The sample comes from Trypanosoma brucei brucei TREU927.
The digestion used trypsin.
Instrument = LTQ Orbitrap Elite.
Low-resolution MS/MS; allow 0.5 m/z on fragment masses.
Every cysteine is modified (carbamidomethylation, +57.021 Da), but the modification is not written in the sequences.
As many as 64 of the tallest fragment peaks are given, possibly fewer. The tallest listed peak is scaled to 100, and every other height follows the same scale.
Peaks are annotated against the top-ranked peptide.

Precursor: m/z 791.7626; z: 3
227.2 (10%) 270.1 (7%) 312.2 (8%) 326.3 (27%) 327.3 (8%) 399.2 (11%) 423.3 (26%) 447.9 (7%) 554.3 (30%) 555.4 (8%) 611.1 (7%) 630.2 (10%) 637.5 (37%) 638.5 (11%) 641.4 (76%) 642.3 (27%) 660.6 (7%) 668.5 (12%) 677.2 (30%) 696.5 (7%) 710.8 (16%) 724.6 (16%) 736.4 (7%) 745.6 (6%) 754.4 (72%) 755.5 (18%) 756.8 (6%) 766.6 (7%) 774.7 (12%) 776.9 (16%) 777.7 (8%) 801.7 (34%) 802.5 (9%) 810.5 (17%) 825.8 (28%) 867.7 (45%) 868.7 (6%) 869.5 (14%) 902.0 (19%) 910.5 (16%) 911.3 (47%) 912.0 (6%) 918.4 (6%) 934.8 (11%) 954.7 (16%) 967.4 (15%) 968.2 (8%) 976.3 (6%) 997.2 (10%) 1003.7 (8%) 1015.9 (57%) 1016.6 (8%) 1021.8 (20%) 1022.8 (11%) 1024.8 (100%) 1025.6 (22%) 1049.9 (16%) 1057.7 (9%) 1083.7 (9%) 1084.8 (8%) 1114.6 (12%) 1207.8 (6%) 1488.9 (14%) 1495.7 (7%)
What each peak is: y4 at 554.3 | y5 at 641.4 | y6 at 754.4 | y7 at 867.7 | y8 at 954.7 | y9 at 1083.7 | y12++ at 677.2 | y14++ at 776.9 | y15++ at 825.8 | y17++ at 918.4 | y19++ at 1024.8 | b2 at 227.2 | b3 at 326.3 | b6 at 637.5 | b7 at 724.6 | b9 at 934.8 | b10 at 1021.8 | b14++ at 710.8 | b16++ at 810.5 | b18++ at 910.5 | b20++ at 1049.9 | b21++ at 1114.6 | y6-H2O at 736.4 | y19-H2O++ at 1015.9 | b10-H2O at 1003.7 | b15-H2O at 1488.9 | b16-H2O++ at 801.7 | a7 at 696.5 | y3 or b4 at 423.3 | b19-H2O++ or y18-H2O++ at 967.4 | y4 iso1 at 555.4 | b6 iso1 at 638.5 | y5 iso1 at 642.3 | y6 iso1 at 755.5 | y7 iso1 at 868.7 | b10 iso1 at 1022.8 | y9 iso1 at 1084.8
Ranked matches:
  LLVPDVSPLSPTAESLLSMFEK (0.90)
Modified residues: none
Elemental formula: C108H177N23O34S
Share of listed intensity explained: 75%
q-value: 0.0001
Source protein: Uncharacterized protein (Tb11.47.0024, Q387C7)
Protein positions: 148-169
Measured neutral mass: 2372.266 Da